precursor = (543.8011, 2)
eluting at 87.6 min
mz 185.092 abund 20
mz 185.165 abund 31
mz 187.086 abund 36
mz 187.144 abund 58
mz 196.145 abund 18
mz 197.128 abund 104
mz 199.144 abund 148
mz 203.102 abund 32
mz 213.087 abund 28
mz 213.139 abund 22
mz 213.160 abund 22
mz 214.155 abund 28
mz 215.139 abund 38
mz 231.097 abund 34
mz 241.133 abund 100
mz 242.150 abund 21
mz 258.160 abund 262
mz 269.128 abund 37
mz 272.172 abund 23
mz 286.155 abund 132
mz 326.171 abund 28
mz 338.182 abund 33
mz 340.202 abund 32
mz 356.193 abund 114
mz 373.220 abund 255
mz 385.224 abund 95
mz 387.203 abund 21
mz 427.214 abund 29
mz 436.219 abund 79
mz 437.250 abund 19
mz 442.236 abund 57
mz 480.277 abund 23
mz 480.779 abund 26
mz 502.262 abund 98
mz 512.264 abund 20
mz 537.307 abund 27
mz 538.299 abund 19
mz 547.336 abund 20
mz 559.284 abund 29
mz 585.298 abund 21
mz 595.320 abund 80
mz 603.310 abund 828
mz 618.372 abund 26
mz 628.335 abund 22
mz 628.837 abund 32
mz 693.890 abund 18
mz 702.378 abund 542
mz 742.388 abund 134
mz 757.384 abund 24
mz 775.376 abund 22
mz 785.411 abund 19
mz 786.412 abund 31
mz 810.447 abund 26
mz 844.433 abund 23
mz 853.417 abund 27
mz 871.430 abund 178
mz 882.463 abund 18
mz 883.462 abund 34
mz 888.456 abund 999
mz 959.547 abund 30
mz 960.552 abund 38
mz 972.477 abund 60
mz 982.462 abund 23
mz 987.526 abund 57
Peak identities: 373.22: y_3 +PTR; 502.26: y_4 +E; 603.31: y_5 +T; 702.38: y_6 +V; 888.46: y_7 +W; 987.53: y_8 +V; 199.14: b_2 +VV; 385.22: b_3 +W; 356.19: y_3-NH3; 585.30: y_5-H2O; 871.43: y_7-NH3; 436.22: y_7-NH3++; 203.10: TE-CO internal; 213.09: TE-H2O internal; 231.10: TE internal; 258.16: VW-CO internal; 286.16: VW internal; 387.20: WVT internal
Proposed sequence: VVWVTEPTR
Chance of being right: 0.99
Mods: none
Theoretical neutral mass: 1085.5869 Da
Error: +0.6 ppm
Protein: Metallo-beta-lactamase domain-containing protein (CT0187, Q8KFY3)
Position in protein: 123-131
Organism: Chlorobaculum tepidum
Precursor neutral mass: 1085.588 Da

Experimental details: Taxonomy: Chlorobaculum tepidum TLS. Sample conditions: material: whole cell lysate; time: 40 hours post incubation. Enzyme: trypsin. The peptide ions were fragmented by HCD.